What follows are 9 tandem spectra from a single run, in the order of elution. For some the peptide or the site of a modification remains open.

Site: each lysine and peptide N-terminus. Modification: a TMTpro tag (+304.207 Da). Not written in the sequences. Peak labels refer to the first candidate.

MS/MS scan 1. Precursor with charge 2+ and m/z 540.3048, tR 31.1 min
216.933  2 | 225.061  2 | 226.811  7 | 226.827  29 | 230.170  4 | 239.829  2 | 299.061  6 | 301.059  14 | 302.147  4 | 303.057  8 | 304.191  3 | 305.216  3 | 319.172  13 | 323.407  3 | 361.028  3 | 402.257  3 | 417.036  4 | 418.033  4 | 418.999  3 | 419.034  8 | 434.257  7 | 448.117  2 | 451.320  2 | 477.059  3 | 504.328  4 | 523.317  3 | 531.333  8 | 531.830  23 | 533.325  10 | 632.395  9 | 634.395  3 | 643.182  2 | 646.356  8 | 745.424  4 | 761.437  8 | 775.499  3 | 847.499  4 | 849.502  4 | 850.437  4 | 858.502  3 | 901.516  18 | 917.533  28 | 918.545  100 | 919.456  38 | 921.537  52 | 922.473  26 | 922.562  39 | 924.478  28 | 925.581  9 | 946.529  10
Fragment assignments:
319.172 → y3
533.325 → b2
632.395 → b3
761.437 → b4
646.356 → y6
434.257 → b1
302.147 → y3-NH3
305.216 → whole tag
Proposed peptide: EVVESGR - fairly confident
Monoisotopic mass: 1078.5943 Da; Explained intensity: 11%; Precursor neutral mass: 1078.595 Da

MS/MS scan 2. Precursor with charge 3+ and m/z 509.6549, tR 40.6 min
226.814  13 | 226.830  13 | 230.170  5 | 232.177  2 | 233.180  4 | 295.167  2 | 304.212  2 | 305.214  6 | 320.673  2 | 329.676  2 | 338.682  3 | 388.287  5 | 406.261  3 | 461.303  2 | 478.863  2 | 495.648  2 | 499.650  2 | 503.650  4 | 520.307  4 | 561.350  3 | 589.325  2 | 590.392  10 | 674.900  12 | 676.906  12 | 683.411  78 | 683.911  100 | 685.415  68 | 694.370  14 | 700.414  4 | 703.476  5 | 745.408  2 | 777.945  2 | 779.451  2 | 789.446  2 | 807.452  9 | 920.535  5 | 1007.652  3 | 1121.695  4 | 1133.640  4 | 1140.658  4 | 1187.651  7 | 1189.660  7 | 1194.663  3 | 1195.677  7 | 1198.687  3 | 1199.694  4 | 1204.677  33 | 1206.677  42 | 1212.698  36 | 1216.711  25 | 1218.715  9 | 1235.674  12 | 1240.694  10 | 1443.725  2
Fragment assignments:
694.370 → b4
590.392 → y2-NH3
807.452 → b5
305.214 → whole tag
703.476 → y3-NH3
920.535 → b6
503.650 → p-H2O^3
520.307 → b2
1121.695 → y7
406.261 → b1
561.350 → y7^2
1007.652 → y6
589.325 → b3-H2O
789.446 → b5-H2O
304.212 → y2^2
Proposed peptide: TNSSIIKR - fairly confident
Monoisotopic mass: 1525.9437 Da; Explained intensity: 12%; Precursor neutral mass: 1525.943 Da

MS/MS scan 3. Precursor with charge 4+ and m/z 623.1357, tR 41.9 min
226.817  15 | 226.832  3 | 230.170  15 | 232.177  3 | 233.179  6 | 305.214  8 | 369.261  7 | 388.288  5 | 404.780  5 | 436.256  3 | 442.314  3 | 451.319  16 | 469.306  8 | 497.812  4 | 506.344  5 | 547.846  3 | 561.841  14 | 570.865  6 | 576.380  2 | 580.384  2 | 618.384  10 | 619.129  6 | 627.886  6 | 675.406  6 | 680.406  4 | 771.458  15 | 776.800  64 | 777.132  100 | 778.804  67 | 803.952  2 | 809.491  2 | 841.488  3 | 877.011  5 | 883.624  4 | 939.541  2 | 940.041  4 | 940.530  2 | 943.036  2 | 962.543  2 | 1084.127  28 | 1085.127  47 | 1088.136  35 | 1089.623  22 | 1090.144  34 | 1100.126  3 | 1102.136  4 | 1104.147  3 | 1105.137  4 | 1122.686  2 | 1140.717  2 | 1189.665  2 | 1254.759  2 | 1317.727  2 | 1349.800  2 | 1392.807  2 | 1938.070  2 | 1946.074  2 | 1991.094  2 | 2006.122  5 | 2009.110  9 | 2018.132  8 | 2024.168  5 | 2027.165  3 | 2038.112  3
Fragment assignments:
451.319 → y1
561.841 → b5^2
618.384 → b6^2
469.306 → b3^2
305.214 → whole tag
369.261 → b1^2
675.406 → b7^2
627.886 → y5^2
570.865 → y4^2
506.344 → y3^2
877.011 → y10^2
404.780 → b2^2
680.406 → b10^3
497.812 → b4^2
883.624 → y2
442.314 → y2^2
841.488 → y9^2
1254.759 → y5
803.952 → b9^2
1122.686 → b5
1349.800 → b7
1140.717 → y4
Proposed peptide: KAEGQLNEQKK - confident
Monoisotopic mass: 2488.5119 Da; Explained intensity: 19%; Precursor neutral mass: 2488.514 Da

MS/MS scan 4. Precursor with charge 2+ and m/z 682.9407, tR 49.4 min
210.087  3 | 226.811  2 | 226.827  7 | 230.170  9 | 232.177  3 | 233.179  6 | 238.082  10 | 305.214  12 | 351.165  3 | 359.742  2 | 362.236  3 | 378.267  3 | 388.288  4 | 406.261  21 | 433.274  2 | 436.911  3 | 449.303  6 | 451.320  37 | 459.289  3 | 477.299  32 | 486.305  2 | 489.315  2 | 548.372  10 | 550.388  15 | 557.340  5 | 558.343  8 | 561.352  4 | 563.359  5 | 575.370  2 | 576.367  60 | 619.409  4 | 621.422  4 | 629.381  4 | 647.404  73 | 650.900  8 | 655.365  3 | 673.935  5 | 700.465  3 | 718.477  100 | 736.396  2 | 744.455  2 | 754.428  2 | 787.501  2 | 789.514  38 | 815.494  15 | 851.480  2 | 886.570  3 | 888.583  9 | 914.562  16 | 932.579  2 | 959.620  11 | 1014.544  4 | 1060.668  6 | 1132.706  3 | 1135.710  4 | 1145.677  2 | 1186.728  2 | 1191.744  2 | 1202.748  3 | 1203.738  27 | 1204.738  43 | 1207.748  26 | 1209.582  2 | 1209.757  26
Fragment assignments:
718.477 → y4
647.404 → b4
576.367 → b3
789.514 → y5
451.320 → y1
477.299 → b2
406.261 → b1
914.562 → b7
815.494 → b6
550.388 → y2
305.214 → whole tag
959.620 → y7
548.372 → a3
888.583 → y6
449.303 → a2
673.935 → p-H2O^2
621.422 → y3
619.409 → a4
378.267 → a1
459.289 → b2-H2O
886.570 → a7
700.465 → y4-H2O
787.501 → a6
744.455 → b5
359.742 → y4^2
Proposed peptide: TAVAPAVK - confident
Monoisotopic mass: 1363.8684 Da; Explained intensity: 66%; Precursor neutral mass: 1363.867 Da

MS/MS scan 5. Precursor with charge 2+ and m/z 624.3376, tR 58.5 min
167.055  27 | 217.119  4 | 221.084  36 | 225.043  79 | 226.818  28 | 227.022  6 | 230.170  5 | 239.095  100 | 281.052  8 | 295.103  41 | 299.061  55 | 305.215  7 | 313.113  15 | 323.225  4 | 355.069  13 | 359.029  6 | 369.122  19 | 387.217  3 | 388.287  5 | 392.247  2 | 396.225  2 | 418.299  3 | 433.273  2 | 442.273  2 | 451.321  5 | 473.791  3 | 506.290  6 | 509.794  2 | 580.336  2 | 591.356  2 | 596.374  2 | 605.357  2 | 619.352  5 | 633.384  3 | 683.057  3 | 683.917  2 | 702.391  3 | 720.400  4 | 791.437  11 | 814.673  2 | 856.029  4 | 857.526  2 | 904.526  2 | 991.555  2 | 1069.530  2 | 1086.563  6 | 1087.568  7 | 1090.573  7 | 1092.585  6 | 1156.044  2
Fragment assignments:
791.437 → b5
305.215 → whole tag
619.352 → b3
720.400 → b4
702.391 → b4-H2O
991.555 → b7
904.526 → b6
433.273 → b2
591.356 → a3
Proposed peptide: AGWTALSTH - fairly confident
Monoisotopic mass: 1246.6631 Da; Explained intensity: 7%; Precursor neutral mass: 1246.661 Da

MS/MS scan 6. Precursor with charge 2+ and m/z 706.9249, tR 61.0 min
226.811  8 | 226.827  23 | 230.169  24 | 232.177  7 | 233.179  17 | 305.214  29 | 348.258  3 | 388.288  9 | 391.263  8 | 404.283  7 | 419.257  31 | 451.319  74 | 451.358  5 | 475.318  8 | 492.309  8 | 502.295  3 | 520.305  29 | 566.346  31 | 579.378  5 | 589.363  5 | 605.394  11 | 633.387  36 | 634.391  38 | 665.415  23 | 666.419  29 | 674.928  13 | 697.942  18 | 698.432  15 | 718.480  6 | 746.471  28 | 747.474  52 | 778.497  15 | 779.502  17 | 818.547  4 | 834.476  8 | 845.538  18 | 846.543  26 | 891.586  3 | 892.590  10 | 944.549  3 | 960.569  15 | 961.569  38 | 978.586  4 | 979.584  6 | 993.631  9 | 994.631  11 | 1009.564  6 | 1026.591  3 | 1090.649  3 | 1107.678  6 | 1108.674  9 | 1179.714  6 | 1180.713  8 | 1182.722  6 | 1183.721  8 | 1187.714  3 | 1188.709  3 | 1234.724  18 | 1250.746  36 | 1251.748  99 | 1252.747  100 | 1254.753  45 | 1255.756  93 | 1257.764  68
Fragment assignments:
451.319 → y1
305.214 → whole tag
834.476 → b5
475.318 → b2
404.283 → b1
1009.564 → y6
579.378 → y2
Proposed peptide: VALMDQK - tentative; alternatively VAIMDQK - tentative
The I/L forms fit the peaks equally well.
Precursor neutral mass: 1411.835 Da
Looks chimeric with: NTLLVDK (2+, m/z 705.94): b2 520.305, y2 566.346, b3 633.387, y3 665.415, b4 746.471, y4 778.497, b5 845.538, y5 891.586, b6 960.569

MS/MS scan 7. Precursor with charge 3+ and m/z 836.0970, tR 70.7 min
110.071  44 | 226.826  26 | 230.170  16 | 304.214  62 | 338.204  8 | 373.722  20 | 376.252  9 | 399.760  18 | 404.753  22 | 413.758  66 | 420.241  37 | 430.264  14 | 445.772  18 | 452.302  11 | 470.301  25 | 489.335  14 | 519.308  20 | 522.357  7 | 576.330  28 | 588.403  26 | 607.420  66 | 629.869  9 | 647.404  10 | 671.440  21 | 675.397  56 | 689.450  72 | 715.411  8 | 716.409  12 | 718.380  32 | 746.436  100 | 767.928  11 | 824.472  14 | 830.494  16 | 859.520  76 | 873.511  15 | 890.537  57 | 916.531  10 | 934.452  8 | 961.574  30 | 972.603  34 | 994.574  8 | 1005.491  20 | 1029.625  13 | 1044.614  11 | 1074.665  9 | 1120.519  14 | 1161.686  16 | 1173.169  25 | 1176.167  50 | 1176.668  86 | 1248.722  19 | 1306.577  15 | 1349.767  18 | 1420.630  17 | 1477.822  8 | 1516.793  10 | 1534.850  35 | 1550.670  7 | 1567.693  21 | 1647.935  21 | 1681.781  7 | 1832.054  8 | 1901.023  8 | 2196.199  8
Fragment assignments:
689.450 → b4
413.758 → b5^2
110.071 → imm H
718.380 → y7
588.403 → b3
470.301 → b6^2
404.753 → b5-H2O^2
671.440 → b4-H2O
1567.693 → y15
1005.491 → y10
1420.630 → y14
1306.577 → y13
1120.519 → y11
489.335 → b2
376.252 → b1
934.452 → y9
1550.670 → y15-NH3
Proposed peptide: ALVTHLFNGEDATDSQGISAR - confident
Monoisotopic mass: 2505.2784 Da; Explained intensity: 27%; Precursor neutral mass: 2505.269 Da
Looks chimeric with: DVGVAIIGQTSSLAPADKR (3+, m/z 836.15): b2 519.308, b3 576.330, y2 607.420, b4 675.397, b5 746.436, b6 859.520, y5 890.537, y6 961.574, b7 972.603, b8 1029.625, y8 1161.686, y9 1248.722, y10 1349.767, y11 1477.822, y12 1534.850, y13 1647.935, y15 1832.054

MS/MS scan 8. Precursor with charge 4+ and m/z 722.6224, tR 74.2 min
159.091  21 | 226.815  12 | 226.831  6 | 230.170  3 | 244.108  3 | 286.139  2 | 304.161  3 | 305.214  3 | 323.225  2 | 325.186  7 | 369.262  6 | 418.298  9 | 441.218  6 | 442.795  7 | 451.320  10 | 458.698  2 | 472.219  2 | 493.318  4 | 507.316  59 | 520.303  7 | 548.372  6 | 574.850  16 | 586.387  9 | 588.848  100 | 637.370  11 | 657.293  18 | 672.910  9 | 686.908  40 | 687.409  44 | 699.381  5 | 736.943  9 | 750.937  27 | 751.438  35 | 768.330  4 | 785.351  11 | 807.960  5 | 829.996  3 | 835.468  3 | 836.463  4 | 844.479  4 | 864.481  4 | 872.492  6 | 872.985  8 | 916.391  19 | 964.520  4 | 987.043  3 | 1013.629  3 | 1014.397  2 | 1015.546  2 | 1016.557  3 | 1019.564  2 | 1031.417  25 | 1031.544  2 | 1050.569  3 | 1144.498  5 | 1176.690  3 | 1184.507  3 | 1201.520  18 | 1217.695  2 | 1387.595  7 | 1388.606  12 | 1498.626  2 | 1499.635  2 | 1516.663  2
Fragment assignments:
588.848 → b4^2
507.316 → b3^2
687.409 → b6^2 isotope
686.908 → b6^2
751.438 → b7^2 isotope
750.937 → b7^2
1031.417 → y8
159.091 → imm W
916.391 → y7
657.293 → y5
1201.520 → y10
1388.606 → y11 isotope
637.370 → b5^2
785.351 → y6
442.795 → b2^2
1387.595 → y11
325.186 → internal-PVQ
441.218 → y3
369.262 → b1^2
872.492 → b9^2
1144.498 → y9
768.330 → y6-NH3
1176.690 → b4
305.214 → whole tag
835.468 → b8-NH3^2
1184.507 → y10-NH3
304.161 → y2
244.108 → internal-WG
1013.629 → b3
286.139 → internal-GID
472.219 → internal-WGID
1499.635 → y12-NH3 isotope
1014.397 → y8-NH3
458.698 → y7^2
1498.626 → y12-NH3
Proposed peptide: KFEYPVQWGIDMQSEHER - confident
Monoisotopic mass: 2886.4620 Da; Explained intensity: 77%; Precursor neutral mass: 2886.460 Da

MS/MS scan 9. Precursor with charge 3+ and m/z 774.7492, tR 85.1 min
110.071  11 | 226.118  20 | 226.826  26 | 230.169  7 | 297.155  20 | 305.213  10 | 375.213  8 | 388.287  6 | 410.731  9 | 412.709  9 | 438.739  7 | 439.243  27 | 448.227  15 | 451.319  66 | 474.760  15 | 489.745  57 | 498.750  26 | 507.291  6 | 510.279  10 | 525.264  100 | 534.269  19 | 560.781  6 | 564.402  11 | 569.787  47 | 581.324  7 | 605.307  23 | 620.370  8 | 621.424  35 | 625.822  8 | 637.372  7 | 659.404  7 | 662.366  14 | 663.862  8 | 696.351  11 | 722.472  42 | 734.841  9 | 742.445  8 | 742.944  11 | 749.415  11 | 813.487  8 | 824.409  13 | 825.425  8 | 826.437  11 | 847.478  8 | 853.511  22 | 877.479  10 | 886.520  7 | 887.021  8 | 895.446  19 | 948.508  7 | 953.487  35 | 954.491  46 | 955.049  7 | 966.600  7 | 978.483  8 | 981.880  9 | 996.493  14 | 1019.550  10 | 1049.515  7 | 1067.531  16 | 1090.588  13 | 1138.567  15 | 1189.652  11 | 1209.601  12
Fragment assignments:
451.319 → y1
722.472 → y4
621.424 → y3
853.511 → y5
895.446 → b5
1067.531 → b7
1138.567 → b8
996.493 → b6
824.409 → b4
1209.601 → b9
696.351 → b3
564.402 → y2
305.213 → whole tag
978.483 → b6-H2O
581.324 → b2
1049.515 → b7-H2O
966.600 → y6
Proposed peptide: FEDQATAAAM(ox)LMTGIK - confident
Monoisotopic mass: 2321.2256 Da; Explained intensity: 29%; Precursor neutral mass: 2321.226 Da

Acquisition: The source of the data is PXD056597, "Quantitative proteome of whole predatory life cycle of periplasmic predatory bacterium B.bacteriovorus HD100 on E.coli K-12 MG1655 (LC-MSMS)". organism=Bdellovibrio bacteriovorus HD100. The study measures the proteome of the predatory bacterium Bdellovibrio bacteriovorus HD100 across its whole predatory life cycle on Escherichia coli K-12 MG1655 prey, sampling from 15 min to 7 h after mixing, plus attack-phase predator and prey-only controls. Each biological replicate (five in total) was TMTpro 18-plex labelled with a pooled reference, then fractionated at high pH before LC-MS/MS. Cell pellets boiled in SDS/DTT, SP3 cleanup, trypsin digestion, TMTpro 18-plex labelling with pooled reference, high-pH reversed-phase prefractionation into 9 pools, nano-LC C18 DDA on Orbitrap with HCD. For digestion, trypsin was used. Instrument | Orbitrap Fusion Lumos.